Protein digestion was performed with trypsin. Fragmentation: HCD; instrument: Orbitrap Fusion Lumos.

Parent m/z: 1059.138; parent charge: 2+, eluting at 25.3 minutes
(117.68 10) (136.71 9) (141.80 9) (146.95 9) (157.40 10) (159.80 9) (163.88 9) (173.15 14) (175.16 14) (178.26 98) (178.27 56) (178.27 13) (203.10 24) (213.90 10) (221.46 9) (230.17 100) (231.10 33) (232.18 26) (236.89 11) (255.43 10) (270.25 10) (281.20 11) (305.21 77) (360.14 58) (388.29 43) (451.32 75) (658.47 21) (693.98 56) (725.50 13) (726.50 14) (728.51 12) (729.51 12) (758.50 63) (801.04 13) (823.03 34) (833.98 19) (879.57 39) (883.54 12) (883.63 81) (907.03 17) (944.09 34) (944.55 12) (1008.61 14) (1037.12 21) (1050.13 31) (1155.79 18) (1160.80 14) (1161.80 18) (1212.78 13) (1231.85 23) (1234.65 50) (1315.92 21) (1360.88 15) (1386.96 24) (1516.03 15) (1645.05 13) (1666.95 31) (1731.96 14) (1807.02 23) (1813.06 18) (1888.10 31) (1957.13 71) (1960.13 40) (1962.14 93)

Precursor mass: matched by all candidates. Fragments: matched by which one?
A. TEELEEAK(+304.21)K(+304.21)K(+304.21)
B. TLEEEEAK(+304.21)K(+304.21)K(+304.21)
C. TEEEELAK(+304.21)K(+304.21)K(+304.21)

TEELEEAK(+304.21)K(+304.21)K(+304.21), choice A. Tally of matched b and y ions: 15 for A, 12 for B and 12 for C.

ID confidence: 99%
Matched peaks:
883.63 → y2
305.21 → whole tag
451.32 → y1
758.50 → y5^2
360.14 → b3
1234.65 → b8
879.57 → y7^2
944.09 → y8^2
823.03 → y6^2
231.10 → b2
1050.13 → parent-H2O^2
1666.95 → b9
1386.96 → y4
203.10 → a2
1315.92 → y3
833.98 → b9^2
1008.61 → y9^2
1645.05 → y6